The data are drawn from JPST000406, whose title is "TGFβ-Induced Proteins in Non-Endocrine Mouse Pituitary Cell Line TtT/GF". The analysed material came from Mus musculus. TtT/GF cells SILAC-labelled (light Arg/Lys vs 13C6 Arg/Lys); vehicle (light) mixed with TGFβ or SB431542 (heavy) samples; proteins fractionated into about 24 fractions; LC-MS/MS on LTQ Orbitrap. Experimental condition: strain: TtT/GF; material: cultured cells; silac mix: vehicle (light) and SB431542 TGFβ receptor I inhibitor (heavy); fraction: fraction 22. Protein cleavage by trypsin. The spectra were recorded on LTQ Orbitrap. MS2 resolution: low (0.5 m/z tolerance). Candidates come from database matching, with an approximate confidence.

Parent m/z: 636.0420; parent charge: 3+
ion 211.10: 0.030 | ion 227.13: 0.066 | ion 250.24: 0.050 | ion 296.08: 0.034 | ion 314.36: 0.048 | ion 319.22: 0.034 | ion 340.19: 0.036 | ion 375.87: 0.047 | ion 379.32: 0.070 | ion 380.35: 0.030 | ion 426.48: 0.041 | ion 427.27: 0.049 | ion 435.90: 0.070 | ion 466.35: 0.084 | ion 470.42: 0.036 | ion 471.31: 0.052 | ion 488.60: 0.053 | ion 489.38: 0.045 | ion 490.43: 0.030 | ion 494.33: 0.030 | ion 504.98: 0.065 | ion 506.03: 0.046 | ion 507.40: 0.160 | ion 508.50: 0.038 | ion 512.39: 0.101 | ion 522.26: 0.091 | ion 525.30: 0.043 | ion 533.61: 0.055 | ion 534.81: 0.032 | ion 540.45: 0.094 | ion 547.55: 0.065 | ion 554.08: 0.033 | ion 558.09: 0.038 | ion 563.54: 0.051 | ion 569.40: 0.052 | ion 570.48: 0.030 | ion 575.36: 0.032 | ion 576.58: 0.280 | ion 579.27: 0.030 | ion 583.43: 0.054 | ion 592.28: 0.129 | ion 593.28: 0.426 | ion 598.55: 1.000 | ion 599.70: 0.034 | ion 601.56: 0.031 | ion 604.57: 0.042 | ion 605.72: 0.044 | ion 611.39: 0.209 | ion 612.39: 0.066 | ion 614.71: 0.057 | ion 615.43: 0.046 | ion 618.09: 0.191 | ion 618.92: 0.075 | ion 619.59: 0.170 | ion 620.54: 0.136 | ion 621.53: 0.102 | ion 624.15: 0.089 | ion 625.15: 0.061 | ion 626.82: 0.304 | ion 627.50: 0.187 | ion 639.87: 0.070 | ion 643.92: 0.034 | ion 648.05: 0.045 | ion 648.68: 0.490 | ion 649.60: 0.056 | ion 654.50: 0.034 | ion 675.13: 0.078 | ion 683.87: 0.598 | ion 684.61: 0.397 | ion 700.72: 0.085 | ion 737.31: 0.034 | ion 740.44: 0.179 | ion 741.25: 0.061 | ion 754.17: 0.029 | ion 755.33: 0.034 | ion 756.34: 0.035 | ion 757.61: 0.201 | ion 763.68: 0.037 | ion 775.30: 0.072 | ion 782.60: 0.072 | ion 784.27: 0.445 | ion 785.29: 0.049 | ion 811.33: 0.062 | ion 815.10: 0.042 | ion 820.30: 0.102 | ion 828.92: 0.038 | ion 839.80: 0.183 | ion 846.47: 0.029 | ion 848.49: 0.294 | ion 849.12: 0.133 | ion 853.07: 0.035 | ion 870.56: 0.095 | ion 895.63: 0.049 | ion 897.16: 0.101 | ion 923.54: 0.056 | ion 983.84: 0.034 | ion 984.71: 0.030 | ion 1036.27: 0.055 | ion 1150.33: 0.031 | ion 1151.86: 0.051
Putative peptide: LPESLAGSPALLHLGSLPK(+6) 99%
PTMs: a heavy SILAC label on K19
Theoretical neutral mass: 1905.1031 Da
Precursor mass error: +0.6 ppm
Cleavages seen: 12 of 18
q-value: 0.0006
Identified fragments: 250.24 = y2; 507.40 = y5; 757.61 = y7; 870.56 = y8; 983.84 = y9; 1151.86 = y11; 576.58 = y11^2; 648.68 = y13^2; 683.87 = y14^2; 784.27 = y16^2; 848.49 = y17^2; 897.16 = y18^2; 598.55 = y18^3; 211.10 = b2; 340.19 = b3; 427.27 = b4; 540.45 = b5; 611.39 = b6; 755.33 = b8; 923.54 = b10; 700.72 = b14^2; 839.80 = y17-H2O^2; 522.26 = b5-H2O; 593.28 = b6-H2O; 820.30 = b17-H2O^2; 512.39 = a5; 740.44 = y15^2 or y7-NH3; 508.50 = y5 iso1; 612.39 = b6 iso1